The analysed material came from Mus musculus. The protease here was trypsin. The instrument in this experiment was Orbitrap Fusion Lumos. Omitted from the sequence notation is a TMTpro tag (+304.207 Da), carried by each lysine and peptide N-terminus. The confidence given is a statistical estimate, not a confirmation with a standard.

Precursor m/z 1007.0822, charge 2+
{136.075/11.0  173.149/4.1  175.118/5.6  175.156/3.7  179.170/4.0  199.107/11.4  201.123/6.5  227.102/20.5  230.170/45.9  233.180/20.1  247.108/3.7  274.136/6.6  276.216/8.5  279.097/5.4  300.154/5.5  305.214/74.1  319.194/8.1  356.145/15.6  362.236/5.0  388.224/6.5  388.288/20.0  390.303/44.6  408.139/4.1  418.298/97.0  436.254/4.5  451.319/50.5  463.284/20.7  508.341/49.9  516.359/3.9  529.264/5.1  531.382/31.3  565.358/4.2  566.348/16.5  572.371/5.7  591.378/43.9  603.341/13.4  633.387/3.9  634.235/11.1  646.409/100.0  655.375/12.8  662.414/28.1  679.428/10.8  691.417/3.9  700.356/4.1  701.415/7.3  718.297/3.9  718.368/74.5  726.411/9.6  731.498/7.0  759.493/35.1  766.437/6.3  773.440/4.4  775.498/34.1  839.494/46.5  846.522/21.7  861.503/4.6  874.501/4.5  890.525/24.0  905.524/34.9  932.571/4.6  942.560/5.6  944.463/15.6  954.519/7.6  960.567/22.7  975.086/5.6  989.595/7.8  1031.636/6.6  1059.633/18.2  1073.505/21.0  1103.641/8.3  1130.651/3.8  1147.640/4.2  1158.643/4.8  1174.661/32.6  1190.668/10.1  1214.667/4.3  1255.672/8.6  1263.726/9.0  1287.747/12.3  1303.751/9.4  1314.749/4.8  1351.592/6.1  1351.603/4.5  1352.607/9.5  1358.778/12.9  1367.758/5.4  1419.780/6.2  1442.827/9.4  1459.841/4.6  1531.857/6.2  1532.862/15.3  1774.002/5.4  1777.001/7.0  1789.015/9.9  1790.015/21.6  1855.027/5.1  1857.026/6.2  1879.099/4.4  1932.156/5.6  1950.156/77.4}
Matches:
1. ILDISNVDLAM[Oxidation]GK [0.99]
Molecular formula: C76[13C]14H155N17[15N]4O27S | Precursor mass error: +1.3 ppm | Cleavages seen: 12 of 12 | Residues the ladder does not order: none
Explained peaks:
- 300.154: DLA internal
- 305.214: intact tag
- 390.303: a(1)
- 418.298: b(1)
- 451.319: y(1)
- 508.341: y(2)
- 531.382: b(2)
- 591.378: y(3)-CH4SO
- 646.409: b(3)
- 655.375: y(3)
- 662.414: y(4)-CH4SO
- 726.411: y(4)
- 731.498: a(4)
- 759.493: b(4)
- 775.498: y(5)-CH4SO
- 839.494: y(5)
- 846.522: b(5)
- 890.525: y(6)-CH4SO
- 932.571: a(6)
- 942.560: b(6)-H2O
- 954.519: y(6)
- 960.567: b(6)
- 975.086: precursor-CH4SO 2+
- 989.595: y(7)-CH4SO
- 1031.636: a(7)
- 1059.633: b(7)
- 1103.641: y(8)-CH4SO
- 1174.661: b(8)
- 1190.668: y(9)-CH4SO
- 1287.747: b(9)
- 1303.751: y(10)-CH4SO
- 1358.778: b(10)
- 1367.758: y(10)
- 1531.857: y(12)-CH4SO